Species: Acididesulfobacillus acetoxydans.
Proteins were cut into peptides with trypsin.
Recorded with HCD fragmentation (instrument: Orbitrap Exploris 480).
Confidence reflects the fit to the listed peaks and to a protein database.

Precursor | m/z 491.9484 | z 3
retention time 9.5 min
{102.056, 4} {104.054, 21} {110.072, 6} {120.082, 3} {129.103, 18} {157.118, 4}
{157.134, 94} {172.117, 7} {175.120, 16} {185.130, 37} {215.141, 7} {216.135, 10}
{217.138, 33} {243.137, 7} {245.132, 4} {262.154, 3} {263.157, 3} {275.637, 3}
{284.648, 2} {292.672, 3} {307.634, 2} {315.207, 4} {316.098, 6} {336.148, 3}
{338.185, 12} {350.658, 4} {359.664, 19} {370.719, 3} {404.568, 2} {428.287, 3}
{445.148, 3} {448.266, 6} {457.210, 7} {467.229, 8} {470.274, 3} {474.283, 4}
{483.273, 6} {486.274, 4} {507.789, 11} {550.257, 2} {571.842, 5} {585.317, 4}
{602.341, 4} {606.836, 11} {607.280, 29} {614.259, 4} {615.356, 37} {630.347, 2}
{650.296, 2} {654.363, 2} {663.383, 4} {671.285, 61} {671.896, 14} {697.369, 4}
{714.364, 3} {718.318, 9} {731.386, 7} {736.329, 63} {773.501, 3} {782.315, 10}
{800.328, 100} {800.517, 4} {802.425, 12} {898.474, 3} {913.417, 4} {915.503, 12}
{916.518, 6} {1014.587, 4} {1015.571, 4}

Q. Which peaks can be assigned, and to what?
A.
102.06 → imm(E)
104.05 → imm(M)
217.14 → a2
245.13 → b2
315.21 → int(SKV)
428.29 → int(LSKV)
448.27 → y12^3
474.28 → y4
486.27 → p-NH3^3
507.79 → y9^2
571.84 → y10^2
585.32 → y5-NH3
602.34 → y5
606.84 → y11-NH3^2
615.36 → y11^2
663.38 → y12-NH3^2
671.90 → y12^2
714.36 → y6-NH3
731.39 → y6
802.43 → y7
898.47 → y8-NH3
915.50 → y8
1014.59 → y9

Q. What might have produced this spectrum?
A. MLSKVLAEQKRGN (near certain, 99%)
Apparently also in the isolation window: ALEGM(+15.99)EYR, 2+, precursor 492.73. Ions: y1 175.12, b2 185.13, y2 338.19, y3 467.23, y5 671.29, y6 800.33, y7 913.42